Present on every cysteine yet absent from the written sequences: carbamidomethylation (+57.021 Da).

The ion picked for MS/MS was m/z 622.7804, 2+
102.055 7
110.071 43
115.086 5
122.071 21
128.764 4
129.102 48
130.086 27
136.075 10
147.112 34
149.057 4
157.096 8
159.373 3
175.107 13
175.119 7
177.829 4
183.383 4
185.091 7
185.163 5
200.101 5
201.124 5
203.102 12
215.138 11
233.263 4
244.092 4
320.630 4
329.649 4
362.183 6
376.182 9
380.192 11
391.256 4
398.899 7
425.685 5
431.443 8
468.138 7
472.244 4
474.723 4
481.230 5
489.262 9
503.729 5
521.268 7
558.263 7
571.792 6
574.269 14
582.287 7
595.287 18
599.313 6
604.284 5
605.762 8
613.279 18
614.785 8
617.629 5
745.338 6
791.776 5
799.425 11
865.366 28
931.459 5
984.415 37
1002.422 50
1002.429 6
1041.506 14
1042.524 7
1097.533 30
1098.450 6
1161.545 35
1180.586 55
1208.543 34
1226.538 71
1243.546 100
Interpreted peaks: y1 = 147.112; y3 = 376.182; y4 = 489.262; y5 = 604.284; y7 = 865.366; y8 = 1002.429; y9++ = 558.263; b3 = 380.192; b9 = 1098.450; y1-H2O = 129.102; y1-NH3 = 130.086; y4-NH3 = 472.244; y8-H2O = 984.415; b3-H2O = 362.183; a1 = 102.055; a2 = 215.138; imm H = 110.071
Hits:
1. ELHTCDINDK: near certain
Modified residues: only the fixed ones | Elemental formula: C50H81N15O20S | Theoretical neutral mass: 1243.5503 Da | Bond coverage: 7 of 9 | Stretches of unproven order: T4-C5, N8-D9

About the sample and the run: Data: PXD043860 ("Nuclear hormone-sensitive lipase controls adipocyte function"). The material is from Homo sapiens. The study asks how nuclear hormone-sensitive lipase (HSL) controls adipocyte function, including which nuclear proteins HSL interacts with. Proteomics was used to identify HSL protein-protein interaction partners in adipocytes. The proteins were cleaved with trypsin. The instrument used was Q Exactive. Note that fragments of known charge are reported as if singly charged.